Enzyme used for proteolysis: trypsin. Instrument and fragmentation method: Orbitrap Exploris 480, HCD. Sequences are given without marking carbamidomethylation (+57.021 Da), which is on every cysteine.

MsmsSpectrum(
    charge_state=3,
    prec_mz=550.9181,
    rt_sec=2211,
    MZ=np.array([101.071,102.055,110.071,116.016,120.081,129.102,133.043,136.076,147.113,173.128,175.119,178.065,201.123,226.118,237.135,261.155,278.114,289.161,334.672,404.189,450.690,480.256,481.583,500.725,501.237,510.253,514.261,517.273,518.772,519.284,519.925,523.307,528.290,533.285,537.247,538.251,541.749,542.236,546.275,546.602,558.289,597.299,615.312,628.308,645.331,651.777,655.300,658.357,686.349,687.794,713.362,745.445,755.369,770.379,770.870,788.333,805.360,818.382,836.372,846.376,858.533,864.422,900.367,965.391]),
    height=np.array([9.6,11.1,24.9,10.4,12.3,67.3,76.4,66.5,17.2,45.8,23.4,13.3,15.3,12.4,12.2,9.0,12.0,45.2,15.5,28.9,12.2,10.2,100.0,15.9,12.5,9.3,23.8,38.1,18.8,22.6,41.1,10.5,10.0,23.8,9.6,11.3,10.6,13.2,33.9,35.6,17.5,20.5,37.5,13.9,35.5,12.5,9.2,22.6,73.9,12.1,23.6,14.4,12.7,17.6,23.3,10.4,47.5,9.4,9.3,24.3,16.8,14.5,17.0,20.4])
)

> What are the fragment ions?
y1 = 175.12 | y2 = 289.16 | y3 = 404.19 | y4 = 517.27 | y5 = 645.33 | y6 = 805.36 | y7 = 965.39 | b4 = 514.26 | b5 = 615.31 | b6 = 686.35 | b7 = 846.38 | y5-NH3 = 628.31 | y6-NH3 = 788.33 | b5-H2O = 597.30 | b6-H2O++ = 334.67 | a7 = 818.38 | Imm-Q = 101.07 | Imm-E = 102.06 | Imm-C(cam) = 133.04

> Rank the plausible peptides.
REVETACCQLDNR
Confidence in the match: 99%